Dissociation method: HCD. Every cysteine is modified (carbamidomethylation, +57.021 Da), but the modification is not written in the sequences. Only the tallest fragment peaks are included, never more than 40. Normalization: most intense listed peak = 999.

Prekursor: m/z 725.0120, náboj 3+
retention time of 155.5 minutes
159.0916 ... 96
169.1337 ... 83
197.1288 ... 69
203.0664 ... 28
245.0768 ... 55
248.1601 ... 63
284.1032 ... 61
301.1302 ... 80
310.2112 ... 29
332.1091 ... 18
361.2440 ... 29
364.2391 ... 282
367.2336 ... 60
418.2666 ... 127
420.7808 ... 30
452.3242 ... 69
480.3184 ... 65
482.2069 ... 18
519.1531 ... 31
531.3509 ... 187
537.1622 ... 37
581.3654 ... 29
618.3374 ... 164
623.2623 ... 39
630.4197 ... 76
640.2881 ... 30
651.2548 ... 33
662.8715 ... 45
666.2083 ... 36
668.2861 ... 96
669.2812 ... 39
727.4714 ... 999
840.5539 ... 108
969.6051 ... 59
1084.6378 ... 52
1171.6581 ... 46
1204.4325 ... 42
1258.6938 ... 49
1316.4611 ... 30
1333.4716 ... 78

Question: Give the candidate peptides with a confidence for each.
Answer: {"WNYGFSCSSDELPVLGLTK": 0.99}

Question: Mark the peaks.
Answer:
159.0916 imm. W
169.1337 int(PV-CO)
197.1288 int(PV)
203.0664 int(SD)
245.0768 int(DE)
248.1601 y2
284.1032 b2-NH3
301.1302 b2
310.2112 int(LPV)
332.1091 int(SDE)
361.2440 y3
364.2391 y7++
367.2336 int(PVLG)
418.2666 y4
420.7808 y8++
480.3184 int(PVLGL)
482.2069 int(NYGF)
531.3509 y5
581.3654 int(PVLGLT)
630.4197 y6
640.2881 a5
651.2548 b5-NH3
668.2861 b5
727.4714 y7
840.5539 y8
969.6051 y9
1084.6378 y10
1171.6581 y11
1204.4325 b10
1258.6938 y12
1316.4611 b11-NH3
1333.4716 b11